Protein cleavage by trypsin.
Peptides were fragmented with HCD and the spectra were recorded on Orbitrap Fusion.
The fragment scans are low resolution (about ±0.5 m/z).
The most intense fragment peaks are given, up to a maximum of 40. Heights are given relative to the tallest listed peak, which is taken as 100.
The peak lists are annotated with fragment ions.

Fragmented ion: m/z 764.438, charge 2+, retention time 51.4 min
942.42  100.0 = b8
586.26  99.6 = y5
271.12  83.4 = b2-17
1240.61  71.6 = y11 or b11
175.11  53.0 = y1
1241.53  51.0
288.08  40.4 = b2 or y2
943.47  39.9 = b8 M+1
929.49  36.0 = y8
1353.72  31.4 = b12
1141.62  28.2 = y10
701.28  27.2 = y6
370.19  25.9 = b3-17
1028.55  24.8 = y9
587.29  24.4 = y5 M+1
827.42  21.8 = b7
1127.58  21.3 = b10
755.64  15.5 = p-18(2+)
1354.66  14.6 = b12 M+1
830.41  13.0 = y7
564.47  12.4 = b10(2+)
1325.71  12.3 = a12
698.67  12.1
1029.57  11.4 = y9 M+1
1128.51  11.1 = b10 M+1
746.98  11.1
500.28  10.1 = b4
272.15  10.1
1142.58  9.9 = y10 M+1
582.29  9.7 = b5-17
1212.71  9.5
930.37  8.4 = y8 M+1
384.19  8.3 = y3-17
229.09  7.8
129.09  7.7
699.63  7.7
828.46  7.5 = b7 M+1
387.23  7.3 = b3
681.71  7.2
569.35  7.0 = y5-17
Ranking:
  MRVLVVEDNALLR - 99%
PTMs: none | Formula: C66H118N20O19S | Calculated mass: 1526.8603 Da | Intensity explained: 88% | Bond coverage: 8 of 12 | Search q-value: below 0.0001 | Order taken from the database: M1-V3, N9-A10